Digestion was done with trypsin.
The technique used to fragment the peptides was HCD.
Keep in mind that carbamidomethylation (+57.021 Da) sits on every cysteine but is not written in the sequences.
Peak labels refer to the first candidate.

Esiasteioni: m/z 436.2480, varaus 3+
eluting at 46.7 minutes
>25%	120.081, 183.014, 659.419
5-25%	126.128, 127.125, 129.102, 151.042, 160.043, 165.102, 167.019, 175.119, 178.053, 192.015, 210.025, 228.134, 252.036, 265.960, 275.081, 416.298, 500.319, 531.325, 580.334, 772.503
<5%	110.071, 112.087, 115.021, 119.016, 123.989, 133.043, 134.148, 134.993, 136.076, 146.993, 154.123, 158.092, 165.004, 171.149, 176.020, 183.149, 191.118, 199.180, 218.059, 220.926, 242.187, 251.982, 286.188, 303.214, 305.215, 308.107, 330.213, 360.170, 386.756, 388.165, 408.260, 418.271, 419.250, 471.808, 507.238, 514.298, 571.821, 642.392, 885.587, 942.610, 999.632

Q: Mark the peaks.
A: {"112.087": "imm. R-NH3", "120.081": "imm. F", "133.043": "imm. C(cam)", "158.092": "y(1)-NH3", "175.119": "y(1)", "228.134": "int. GGL", "275.081": "int. CGG", "286.188": "y(2)-NH3", "303.214": "y(2)", "308.107": "b(2)", "330.213": "y(5)++", "386.756": "y(6)++", "388.165": "int. CGGL", "416.298": "y(3)", "471.808": "y(8)++", "500.319": "y(9)++", "514.298": "y(4)-NH3", "531.325": "y(4)", "571.821": "y(10)-NH3++", "580.334": "y(10)++", "642.392": "y(5)-NH3", "659.419": "y(5)", "772.503": "y(6)", "885.587": "y(7)", "942.610": "y(8)", "999.632": "y(9)"}

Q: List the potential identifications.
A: FCGGLIKDIKR (confidence 0.99)

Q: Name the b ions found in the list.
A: b2.

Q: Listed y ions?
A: y1, y2, y3, y4, y5, y6, y7, y8, y9 and y10.

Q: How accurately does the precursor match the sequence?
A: Theory gives m/z 436.2482; the error is then -0.4 ppm.